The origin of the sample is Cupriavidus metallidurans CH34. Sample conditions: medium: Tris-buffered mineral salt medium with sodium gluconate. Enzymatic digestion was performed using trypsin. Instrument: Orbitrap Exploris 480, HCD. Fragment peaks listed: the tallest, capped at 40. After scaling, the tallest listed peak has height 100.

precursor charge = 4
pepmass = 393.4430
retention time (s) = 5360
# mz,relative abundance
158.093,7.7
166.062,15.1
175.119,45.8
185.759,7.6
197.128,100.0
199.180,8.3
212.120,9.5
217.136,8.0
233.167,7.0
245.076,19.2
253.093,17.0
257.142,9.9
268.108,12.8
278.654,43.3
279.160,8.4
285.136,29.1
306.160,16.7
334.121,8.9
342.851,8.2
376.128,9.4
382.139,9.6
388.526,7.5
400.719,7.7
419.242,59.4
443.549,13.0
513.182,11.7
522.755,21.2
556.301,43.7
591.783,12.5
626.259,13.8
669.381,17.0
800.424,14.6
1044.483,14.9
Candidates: {"EIFHDEMLHLMR": "99%"}
Formula: C69H107N19O19S2
Bond coverage: 8 of 11
Organism: Cupriavidus metallidurans
Annotation: [(158.093, "y1-NH3"), (175.119, "y1"), (245.076, "DE internal"), (253.093, "HD internal"), (278.654, "y4²⁺"), (285.136, "FH internal"), (306.160, "y2"), (400.719, "y6²⁺"), (419.242, "y3"), (443.549, "y10³⁺"), (522.755, "y8²⁺"), (556.301, "y4"), (669.381, "y5"), (800.424, "y6"), (1044.483, "y8")]